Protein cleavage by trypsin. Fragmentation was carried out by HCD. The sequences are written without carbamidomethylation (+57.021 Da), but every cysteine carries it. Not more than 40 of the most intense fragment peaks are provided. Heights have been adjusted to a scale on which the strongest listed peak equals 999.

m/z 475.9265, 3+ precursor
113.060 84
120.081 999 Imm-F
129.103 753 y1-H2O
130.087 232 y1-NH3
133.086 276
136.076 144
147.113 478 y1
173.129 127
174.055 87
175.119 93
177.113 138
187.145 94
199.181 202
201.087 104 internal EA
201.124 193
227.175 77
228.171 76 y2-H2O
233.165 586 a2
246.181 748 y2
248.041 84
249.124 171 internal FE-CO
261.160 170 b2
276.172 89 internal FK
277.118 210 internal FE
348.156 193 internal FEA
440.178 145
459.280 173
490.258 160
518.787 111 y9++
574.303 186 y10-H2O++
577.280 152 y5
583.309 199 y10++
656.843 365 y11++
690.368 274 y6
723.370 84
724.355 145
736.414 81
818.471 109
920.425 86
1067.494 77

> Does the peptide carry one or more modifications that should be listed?
None to report.

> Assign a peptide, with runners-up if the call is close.
IFEAFKLTDDVK
Estimated probability: 0.99

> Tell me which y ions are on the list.
y1, y2, y5, y6, y9, y10 and y11.

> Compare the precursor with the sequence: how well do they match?
Since the calculated m/z is 475.9257, the error works out to +1.8 ppm.

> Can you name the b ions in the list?
b2.